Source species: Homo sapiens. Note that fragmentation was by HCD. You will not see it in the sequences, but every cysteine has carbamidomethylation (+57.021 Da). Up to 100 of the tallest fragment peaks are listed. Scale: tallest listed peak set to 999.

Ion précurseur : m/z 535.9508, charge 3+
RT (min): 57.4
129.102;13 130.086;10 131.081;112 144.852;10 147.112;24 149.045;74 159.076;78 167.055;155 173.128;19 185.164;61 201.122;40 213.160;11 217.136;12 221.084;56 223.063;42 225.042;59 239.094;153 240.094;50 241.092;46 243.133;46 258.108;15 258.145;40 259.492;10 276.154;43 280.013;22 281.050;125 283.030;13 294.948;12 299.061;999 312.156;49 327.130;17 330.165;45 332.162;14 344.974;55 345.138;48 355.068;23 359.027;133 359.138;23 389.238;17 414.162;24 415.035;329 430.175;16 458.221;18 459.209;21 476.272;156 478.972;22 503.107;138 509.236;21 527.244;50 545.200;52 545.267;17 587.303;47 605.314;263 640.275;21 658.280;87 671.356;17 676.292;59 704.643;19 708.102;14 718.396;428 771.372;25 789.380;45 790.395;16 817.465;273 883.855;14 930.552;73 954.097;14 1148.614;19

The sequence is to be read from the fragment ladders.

For precursor m/z 535.9508 and charge 3+: neutral mass 1604.831 Da.

y ladder (C-terminus first), start = water + proton (19.018):
y1 147.112: +128.094 = K
y2 276.154: +129.042 = E
y3 389.238: +113.084 = L/I
y4 476.272: +87.034 = S
y5 605.314: +129.042 = E
y6 718.396: +113.082 = L/I
y7 817.465: +99.069 = V
y8 930.552: +113.087 = L/I
y10 1148.614: +218.062 = maybe A + M(+15.99), or M + S; order not shown
Beyond the last y ion, up to the whole peptide (MH+): 457.22 = an unresolved gap

b ions in order from the N-terminus, measured from a proton (1.007):
b2 159.076: +158.069 = maybe A + S, or G + T; order not shown
b(n) 345.138: +186.062 = maybe W, or A + D, or E + G; order not shown
b(n) 458.221: +113.083 = L/I
b(n) 545.267: +87.046 = S
b(n) 676.292: +131.025 = M
b(n) 789.380: +113.088 = L/I

Reading, N- to C-terminus: {158.069}{186.062}LSMLVLESLEK (unresolved stretches are given as masses). L = Leu or Ile.

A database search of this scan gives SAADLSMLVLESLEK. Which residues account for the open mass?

- SA: calculated 158.069, observed 158.069
- AD: calculated 186.064, observed 186.062
The peptide's calculated mass is 1604.833 Da.

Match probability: 99%
Ion assignments: 718.396: y6, 817.465: y7, 605.314: y5, 476.272: y4, 131.081: a2, 658.280: b7-H2O, 159.076: b2, 930.552: y8, 676.292: b7, 527.244: b6-H2O, 312.156: LES-H2O internal, 345.138: b4, 587.303: y5-H2O, 789.380: b8, 330.165: LES internal, 276.154: y2, 258.145: y2-H2O, 771.372: b8-H2O, 147.112: y1, 459.209: ESLE internal, 1148.614: y10, 458.221: b5, 389.238: y3, 545.267: b6, 327.130: b4-H2O, 258.108: AAD internal, 332.162: LSM internal, 129.102: y1-H2O, 130.086: y1-NH3